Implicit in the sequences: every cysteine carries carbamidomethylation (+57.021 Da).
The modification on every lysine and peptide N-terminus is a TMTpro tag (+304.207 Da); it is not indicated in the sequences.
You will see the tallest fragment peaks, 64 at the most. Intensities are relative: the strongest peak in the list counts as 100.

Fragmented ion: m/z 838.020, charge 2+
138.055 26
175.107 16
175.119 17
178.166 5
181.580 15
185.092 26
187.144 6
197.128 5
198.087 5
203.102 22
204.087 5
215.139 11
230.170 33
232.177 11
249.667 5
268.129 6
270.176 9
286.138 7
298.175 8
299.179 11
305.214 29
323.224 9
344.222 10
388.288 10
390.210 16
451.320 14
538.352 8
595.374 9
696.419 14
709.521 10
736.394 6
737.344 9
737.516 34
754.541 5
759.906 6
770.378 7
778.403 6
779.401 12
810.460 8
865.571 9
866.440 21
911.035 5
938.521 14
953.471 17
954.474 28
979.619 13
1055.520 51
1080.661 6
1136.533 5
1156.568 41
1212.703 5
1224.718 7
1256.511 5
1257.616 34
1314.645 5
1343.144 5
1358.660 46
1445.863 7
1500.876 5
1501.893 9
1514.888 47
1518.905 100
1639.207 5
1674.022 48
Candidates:
1) KQNTGSK	0.90
Modifications: only the fixed ones
Calculated mass: 1674.0246 Da
Explained intensity: 17%
Bonds covered: 6 of 6
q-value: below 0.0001
Source protein: Heterogeneous nuclear ribonucleoprotein U (Hnrnpu, Q8VEK3)
Precursor neutral mass: 1674.025 Da
Order not shown by the fragments: none
Fragment annotation: intact tag 305.214; y1 451.320; y2 538.352; y3 595.374; y4 696.419; a1 709.521; b1 737.516; y5 810.460; b2 865.571; y6 938.521; b3 979.619; b4 1080.661; b6 1224.718

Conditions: The sample was taken from Mus musculus. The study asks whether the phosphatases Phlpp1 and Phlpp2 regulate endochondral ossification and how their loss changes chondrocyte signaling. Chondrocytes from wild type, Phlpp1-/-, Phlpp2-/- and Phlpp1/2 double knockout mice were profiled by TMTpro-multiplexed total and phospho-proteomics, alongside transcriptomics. Experimental condition: material: chondrocytes; extract: total protein (unenriched); fraction: 05. Proteolytic enzyme: trypsin. Spectra were acquired on Orbitrap Fusion Lumos.